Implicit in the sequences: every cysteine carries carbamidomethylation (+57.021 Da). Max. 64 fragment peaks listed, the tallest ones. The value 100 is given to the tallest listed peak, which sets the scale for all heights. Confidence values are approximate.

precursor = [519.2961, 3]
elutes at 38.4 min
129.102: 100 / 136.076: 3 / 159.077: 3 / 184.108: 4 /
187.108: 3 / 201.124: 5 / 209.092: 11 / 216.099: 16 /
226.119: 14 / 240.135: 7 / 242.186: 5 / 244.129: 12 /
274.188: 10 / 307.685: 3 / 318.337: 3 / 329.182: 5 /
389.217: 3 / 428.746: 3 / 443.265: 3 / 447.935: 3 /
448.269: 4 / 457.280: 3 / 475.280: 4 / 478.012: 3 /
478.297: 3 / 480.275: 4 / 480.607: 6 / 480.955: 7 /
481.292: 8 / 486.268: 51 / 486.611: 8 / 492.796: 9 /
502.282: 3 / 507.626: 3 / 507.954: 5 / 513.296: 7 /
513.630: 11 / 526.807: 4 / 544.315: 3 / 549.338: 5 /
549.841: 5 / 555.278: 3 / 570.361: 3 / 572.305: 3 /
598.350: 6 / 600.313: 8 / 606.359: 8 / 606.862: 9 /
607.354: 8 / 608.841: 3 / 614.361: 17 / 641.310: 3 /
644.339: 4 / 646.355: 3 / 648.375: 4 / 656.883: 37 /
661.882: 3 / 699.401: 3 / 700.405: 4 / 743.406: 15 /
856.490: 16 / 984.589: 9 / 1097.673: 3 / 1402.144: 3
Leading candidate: DKTNIKIEKPDRV (99%)
Monoisotopic mass: 1554.8730 Da | Error: -4.2 ppm | Cleavages seen: 11 of 12 | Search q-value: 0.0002 | Protein match: Uncharacterized protein LOC113496134 (LOC113496134, A0A7E5VRY9) | Protein positions: 930-942
Annotated peaks: int. TN 216.099; b2-H2O 226.119; int. IK 242.186; b2 244.129; y2 274.188; y5 2+ 307.685; int. TNI 329.182; y3 389.217; y7 2+ 428.746; int. KTNI 457.280; y12 3+ 480.955; y12 3+ isotope 481.292; y4 486.268; y8 2+ 492.796; parent-H2O 3+ 513.296; parent-H2O 3+ isotope 513.630; b9-H2O 2+ 526.807; y9 2+ 549.338; y9 2+ isotope 549.841; b5-NH3 555.278; b5 572.305; y10 2+ 606.359; y10 2+ isotope 606.862; y5 614.361; y11-NH3 2+ 648.375; y11 2+ 656.883; b6 700.405; y6 743.406; y7 856.490; y8 984.589; y9 1097.673

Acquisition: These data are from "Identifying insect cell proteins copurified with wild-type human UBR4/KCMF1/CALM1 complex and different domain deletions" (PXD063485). The sample analysed here came from Trichoplusia ni. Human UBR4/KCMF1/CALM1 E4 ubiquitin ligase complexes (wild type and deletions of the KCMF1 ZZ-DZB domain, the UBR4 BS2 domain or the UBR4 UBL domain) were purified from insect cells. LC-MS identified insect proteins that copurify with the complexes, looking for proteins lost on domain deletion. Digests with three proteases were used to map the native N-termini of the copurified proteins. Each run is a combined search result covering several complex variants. The proteins were cleaved with Asp-N. MS2 spectra: HCD, acquired on Orbitrap Exploris 480.